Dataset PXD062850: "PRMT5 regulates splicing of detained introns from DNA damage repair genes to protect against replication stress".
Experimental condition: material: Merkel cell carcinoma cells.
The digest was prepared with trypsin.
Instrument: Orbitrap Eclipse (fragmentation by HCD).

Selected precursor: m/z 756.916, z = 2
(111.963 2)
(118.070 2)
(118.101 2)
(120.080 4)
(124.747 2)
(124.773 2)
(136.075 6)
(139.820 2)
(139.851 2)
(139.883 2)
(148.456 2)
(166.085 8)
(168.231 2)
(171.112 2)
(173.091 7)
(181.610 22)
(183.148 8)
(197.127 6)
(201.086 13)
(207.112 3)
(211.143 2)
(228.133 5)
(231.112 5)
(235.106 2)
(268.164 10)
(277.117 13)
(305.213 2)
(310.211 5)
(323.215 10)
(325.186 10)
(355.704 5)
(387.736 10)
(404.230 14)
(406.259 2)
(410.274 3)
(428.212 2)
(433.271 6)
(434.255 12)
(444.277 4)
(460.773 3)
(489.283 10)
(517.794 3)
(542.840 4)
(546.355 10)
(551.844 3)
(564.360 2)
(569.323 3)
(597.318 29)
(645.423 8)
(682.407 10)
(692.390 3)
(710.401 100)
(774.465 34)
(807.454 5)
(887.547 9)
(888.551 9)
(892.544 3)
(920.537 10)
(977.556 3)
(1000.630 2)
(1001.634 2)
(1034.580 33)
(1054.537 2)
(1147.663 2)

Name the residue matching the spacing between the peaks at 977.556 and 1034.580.
A difference of 57.024 is observed; it matches glycine (G), residue mass 57.021.

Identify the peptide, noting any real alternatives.
  (tmtpro)-EYLPIGGLAEF (99%)

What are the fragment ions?
immonium F at 120.08 | immonium Y at 136.08 | y1 at 166.09 | IG internal at 171.11 | AE-CO internal at 173.09 | LP-CO internal at 183.15 | AE internal at 201.09 | LP internal at 211.14 | IGG internal at 228.13 | PIG internal at 268.16 | y2-H2O at 277.12 | whole tag at 305.21 | PIGG internal at 325.19 | a1 at 406.26 | b1 at 434.26 | a2 at 569.32 | b2 at 597.32 | a3 at 682.41 | b3-H2O at 692.39 | b3 at 710.40 | b4 at 807.45 | a5 at 892.54 | b5 at 920.54 | b6 at 977.56 | b7 at 1034.58 | b8 at 1147.66

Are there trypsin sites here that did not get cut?
No site was missed.

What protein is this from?
Aspartate aminotransferase, mitochondrial (GOT2, P00505), residues 95 to 105.

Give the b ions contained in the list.
b1, b2, b3, b4, b5, b6, b7 and b8.

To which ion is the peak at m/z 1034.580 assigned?
The ion b7 gives the peak at m/z 1034.580; it corresponds to the first 7 residues (EYLPIGG), charge 1+.